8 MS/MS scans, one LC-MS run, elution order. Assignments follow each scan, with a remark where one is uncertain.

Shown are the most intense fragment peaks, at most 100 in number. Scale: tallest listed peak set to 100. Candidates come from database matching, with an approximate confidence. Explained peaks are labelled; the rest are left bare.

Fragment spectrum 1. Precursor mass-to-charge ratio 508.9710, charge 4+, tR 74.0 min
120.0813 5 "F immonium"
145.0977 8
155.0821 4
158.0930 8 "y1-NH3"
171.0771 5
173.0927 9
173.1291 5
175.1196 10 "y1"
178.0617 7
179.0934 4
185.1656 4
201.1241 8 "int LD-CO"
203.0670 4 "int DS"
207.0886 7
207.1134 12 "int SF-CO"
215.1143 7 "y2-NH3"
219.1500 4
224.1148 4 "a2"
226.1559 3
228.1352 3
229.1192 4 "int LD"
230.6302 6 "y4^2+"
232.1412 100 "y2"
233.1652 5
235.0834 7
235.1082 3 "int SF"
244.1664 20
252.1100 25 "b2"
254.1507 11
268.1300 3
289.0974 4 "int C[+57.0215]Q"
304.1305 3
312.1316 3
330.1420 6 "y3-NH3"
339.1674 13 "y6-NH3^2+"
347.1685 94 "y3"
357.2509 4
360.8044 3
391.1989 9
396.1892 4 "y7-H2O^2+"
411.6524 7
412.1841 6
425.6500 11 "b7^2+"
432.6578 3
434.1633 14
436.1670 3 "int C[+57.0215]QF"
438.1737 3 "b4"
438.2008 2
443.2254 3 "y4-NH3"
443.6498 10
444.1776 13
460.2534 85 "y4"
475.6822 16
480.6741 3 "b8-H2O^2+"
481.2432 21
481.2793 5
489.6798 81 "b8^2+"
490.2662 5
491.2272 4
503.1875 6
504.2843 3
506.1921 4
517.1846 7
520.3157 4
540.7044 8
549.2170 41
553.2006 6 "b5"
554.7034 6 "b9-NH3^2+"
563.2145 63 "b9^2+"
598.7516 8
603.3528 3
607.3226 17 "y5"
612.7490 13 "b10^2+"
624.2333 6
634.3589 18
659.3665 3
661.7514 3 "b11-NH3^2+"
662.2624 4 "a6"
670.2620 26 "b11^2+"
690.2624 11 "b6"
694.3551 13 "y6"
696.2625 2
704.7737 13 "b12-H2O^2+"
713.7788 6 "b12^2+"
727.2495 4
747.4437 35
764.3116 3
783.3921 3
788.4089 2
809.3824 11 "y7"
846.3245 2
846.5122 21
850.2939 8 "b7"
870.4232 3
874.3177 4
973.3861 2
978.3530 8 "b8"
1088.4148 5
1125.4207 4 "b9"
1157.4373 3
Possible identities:
* [+57.0215]-GHGEDHC[+57.0215]QFVDSFLDGR, probability 45%
* GH[+57.0215]GEDHC[+57.0215]QFVDSFLDGR, probability 25%
The site of the modification is ambiguous.

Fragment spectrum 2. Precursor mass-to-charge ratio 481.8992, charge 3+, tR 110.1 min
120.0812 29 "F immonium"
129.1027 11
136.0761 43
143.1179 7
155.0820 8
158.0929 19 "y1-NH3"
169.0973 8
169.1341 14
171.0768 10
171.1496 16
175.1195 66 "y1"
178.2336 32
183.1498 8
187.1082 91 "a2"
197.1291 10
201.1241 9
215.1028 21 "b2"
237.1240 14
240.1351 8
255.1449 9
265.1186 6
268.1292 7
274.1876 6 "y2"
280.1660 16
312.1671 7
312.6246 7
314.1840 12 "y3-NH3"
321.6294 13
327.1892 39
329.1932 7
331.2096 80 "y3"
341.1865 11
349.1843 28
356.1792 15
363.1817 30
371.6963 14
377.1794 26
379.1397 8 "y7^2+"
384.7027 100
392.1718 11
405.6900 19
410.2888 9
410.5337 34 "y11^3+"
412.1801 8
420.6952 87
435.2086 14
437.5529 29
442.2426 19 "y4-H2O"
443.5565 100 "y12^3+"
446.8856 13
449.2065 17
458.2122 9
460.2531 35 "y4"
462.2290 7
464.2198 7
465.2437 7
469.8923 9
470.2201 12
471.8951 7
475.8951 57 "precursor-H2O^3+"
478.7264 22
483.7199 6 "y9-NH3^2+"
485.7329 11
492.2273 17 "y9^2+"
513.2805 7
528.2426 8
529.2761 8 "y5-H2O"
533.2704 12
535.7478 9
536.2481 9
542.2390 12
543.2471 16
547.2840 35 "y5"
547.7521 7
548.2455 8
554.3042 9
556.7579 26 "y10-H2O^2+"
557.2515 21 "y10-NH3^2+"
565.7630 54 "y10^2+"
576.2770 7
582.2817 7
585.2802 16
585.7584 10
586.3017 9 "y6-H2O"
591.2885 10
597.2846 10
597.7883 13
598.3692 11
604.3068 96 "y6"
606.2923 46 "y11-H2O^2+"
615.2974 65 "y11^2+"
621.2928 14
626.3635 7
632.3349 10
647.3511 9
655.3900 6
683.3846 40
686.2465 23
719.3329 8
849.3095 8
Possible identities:
* DVVFLLDGSEGVR + a calcium ion in place of two protons (+37.947 Da) (site open), probability 90%

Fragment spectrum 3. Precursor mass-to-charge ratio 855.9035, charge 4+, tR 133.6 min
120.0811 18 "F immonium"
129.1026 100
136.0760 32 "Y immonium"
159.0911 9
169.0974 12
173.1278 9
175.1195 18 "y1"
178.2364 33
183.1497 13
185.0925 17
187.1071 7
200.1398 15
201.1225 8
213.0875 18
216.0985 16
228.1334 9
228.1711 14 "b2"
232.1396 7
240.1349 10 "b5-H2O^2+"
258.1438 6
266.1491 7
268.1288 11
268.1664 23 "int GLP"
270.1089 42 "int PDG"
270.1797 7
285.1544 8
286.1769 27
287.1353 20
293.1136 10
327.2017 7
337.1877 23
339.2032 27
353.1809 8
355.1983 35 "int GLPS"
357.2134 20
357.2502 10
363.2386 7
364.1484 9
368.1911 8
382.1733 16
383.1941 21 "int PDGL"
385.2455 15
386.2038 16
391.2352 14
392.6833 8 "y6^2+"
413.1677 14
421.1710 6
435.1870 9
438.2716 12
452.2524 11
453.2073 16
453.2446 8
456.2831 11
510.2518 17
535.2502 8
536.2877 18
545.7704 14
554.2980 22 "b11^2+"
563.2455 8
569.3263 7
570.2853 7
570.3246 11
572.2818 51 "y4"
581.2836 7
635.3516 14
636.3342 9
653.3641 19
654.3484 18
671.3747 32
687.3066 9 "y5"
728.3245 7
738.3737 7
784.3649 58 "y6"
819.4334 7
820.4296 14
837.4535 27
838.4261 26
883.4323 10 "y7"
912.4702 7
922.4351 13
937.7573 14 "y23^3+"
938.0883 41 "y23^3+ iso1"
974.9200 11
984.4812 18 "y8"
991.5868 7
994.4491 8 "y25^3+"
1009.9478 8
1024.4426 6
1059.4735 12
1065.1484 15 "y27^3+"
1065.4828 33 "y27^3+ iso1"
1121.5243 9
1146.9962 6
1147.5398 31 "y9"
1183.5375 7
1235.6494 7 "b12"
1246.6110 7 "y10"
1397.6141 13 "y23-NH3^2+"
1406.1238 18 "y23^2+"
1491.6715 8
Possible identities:
* KVPDGLPSALEQLYMEHNNVYTVPDSYFR + a calcium ion in place of two protons (+37.947 Da) (site open), probability 40%

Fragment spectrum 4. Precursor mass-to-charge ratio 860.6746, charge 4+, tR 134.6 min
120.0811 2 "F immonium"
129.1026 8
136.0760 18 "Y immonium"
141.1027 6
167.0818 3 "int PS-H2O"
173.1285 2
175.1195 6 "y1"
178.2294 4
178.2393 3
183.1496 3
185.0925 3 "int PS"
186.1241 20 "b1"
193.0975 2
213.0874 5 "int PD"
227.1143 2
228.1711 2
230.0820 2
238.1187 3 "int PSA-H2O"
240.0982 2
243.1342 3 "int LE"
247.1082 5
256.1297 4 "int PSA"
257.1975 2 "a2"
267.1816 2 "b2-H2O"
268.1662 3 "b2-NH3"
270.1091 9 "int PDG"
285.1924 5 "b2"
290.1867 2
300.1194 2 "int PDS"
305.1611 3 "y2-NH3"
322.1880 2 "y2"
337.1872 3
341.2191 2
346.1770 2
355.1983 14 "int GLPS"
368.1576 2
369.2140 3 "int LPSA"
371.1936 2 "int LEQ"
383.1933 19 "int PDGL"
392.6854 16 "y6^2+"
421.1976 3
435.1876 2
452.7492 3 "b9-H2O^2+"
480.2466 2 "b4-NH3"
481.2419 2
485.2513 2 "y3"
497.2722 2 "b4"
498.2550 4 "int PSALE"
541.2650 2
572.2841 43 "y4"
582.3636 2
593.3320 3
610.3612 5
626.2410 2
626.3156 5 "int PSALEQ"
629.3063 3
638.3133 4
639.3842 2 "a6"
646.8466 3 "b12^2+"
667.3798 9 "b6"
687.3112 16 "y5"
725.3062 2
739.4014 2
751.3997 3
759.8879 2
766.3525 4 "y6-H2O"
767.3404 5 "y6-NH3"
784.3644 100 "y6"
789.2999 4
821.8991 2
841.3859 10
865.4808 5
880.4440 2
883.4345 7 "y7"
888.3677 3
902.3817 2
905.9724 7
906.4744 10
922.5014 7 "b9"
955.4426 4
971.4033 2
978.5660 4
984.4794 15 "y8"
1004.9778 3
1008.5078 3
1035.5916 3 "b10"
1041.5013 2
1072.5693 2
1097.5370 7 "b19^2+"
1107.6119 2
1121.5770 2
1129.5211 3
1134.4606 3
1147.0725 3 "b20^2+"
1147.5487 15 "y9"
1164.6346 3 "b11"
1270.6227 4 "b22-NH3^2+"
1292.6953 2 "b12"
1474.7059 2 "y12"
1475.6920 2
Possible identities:
* [+57.0215]-KVPDGLPSALEQLYMEHNNVYTVPDSYFR, probability 60%
* KVPDGLPSALE[+57.0215]QLYMEHNNVYTVPDSYFR, probability 10%
The site of the modification is ambiguous.

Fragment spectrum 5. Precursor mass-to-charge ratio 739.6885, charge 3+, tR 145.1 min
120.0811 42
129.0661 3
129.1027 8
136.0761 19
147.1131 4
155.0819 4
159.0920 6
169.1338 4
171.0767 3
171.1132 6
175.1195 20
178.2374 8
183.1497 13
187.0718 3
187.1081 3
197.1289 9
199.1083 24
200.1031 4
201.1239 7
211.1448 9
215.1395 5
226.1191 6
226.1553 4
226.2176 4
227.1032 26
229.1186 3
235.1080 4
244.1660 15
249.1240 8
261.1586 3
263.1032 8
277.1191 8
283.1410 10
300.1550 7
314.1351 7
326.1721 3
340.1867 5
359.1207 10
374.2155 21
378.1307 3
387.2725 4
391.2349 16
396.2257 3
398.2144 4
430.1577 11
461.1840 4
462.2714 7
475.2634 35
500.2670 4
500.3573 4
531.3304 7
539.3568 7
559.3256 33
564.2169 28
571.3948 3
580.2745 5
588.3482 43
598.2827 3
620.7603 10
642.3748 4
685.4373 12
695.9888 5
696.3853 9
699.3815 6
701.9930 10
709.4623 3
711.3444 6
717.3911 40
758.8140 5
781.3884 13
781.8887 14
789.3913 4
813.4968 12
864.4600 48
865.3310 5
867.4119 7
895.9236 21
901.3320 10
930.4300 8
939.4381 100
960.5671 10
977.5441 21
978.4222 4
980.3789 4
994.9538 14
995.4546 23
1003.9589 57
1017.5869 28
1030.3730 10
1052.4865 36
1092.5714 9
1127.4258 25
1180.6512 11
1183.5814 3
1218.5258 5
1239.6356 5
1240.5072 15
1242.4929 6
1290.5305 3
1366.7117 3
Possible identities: unknown

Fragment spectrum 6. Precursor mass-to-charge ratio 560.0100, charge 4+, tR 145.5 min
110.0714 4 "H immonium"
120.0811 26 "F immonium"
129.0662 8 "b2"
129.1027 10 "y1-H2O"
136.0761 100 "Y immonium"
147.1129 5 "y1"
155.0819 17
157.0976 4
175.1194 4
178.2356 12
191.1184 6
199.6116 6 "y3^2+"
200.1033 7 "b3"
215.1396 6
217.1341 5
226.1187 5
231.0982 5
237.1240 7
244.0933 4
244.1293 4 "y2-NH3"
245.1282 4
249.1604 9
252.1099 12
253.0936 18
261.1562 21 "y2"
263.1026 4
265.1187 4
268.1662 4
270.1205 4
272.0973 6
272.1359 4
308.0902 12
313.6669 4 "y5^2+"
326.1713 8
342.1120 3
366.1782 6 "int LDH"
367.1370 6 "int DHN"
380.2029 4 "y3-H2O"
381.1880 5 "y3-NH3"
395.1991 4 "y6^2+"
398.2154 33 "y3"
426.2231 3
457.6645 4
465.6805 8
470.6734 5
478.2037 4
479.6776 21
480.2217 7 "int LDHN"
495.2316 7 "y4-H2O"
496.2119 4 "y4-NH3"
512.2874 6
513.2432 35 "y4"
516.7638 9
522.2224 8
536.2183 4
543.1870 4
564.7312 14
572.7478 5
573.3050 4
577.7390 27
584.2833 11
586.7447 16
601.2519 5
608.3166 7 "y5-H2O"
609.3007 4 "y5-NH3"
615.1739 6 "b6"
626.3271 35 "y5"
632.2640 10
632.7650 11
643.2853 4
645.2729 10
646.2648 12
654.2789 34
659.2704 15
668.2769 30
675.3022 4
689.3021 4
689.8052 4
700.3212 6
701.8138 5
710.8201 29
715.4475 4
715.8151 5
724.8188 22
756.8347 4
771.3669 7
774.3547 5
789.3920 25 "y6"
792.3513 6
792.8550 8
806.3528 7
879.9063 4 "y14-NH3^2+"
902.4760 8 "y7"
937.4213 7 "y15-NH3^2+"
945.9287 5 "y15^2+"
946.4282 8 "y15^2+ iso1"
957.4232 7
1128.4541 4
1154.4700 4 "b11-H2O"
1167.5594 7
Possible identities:
* AGAFDDLTELTYLYLDHNK with a calcium ion in place of two protons (+37.947 Da) (unlocalised), probability 90%

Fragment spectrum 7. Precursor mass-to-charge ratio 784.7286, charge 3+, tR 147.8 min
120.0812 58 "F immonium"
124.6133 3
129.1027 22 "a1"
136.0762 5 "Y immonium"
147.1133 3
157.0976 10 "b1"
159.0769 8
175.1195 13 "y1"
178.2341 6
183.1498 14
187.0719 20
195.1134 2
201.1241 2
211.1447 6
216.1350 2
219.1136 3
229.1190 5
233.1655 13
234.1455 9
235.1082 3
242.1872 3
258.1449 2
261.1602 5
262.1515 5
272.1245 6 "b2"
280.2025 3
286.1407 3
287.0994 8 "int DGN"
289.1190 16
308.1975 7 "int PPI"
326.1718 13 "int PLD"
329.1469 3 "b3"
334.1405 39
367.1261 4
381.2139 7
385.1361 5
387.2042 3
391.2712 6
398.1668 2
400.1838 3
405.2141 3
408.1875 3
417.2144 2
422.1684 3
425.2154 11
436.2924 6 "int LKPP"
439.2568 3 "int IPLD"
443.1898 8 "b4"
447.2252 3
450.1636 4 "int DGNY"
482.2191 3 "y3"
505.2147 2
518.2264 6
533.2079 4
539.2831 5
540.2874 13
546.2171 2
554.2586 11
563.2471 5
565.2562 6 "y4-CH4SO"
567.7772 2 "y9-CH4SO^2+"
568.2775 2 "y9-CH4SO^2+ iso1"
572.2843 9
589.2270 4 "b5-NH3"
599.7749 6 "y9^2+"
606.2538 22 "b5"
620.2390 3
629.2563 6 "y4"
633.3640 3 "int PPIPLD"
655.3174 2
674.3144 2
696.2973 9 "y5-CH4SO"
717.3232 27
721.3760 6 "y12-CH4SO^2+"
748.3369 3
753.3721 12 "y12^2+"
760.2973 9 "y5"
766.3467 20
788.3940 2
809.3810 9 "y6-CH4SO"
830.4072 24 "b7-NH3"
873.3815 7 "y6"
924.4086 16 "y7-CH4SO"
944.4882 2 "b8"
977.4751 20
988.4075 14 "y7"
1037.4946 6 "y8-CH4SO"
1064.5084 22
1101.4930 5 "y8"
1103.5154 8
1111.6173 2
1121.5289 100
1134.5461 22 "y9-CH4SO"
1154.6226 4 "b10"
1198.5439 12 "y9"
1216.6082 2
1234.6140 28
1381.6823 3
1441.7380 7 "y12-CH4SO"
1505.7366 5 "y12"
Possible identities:
* [+43.0058]-LDGNYLKPPIPLDLMM[+15.9949]C[+57.0215]FR, probability 85%
Mods: carbamylation on the N-terminus, oxidation on M16 and carbamidomethylation on C17 | Monoisotopic mass: 2351.1476 Da | Explained intensity: 43%

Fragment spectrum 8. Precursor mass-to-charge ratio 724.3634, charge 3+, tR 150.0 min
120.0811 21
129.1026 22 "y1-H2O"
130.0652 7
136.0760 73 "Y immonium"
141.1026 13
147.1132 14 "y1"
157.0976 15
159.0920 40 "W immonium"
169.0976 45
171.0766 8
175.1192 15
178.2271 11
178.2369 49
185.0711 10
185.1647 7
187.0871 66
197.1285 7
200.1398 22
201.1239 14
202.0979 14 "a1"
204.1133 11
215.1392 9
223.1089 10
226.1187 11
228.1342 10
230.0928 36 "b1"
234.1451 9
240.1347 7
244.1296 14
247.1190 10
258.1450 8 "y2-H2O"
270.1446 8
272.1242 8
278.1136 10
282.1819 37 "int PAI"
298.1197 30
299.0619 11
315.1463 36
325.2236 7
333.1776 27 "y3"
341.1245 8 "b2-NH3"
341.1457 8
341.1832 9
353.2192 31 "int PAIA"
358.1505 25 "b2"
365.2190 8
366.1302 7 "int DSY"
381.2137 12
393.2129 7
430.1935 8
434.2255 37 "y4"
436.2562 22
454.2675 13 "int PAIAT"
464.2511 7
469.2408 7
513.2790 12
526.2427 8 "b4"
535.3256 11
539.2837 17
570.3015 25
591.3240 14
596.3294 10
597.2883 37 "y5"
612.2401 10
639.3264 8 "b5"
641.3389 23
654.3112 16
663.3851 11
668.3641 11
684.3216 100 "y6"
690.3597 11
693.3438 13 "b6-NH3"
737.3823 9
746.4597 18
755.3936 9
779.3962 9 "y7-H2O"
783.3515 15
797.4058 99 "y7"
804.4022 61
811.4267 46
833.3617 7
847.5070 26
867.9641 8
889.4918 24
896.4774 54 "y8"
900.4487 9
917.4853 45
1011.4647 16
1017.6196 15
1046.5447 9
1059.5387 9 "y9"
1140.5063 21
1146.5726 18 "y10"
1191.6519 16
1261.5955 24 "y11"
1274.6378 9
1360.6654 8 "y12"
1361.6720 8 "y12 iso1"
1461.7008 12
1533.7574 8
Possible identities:
* [+43.0058]-WQPAIATVDSYVISYTGEK, probability 70%

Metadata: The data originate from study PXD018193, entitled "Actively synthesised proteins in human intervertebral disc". organism=Homo sapiens. Experimental condition: material: annulus fibrosus; clinical group: adolescent idiopathic scoliosis (young, non-degenerated); treatment: ex vivo explant culture with heavy arginine and lysine in hypoxia (1% oxygen); time: 7 days; medium: arginine- and lysine-free alpha-MEM with 10% dialysed FBS, Arg6 and Lys4. Proteins were subjected to digestion with trypsin. Instrument and fragmentation method: Orbitrap Fusion Lumos, HCD.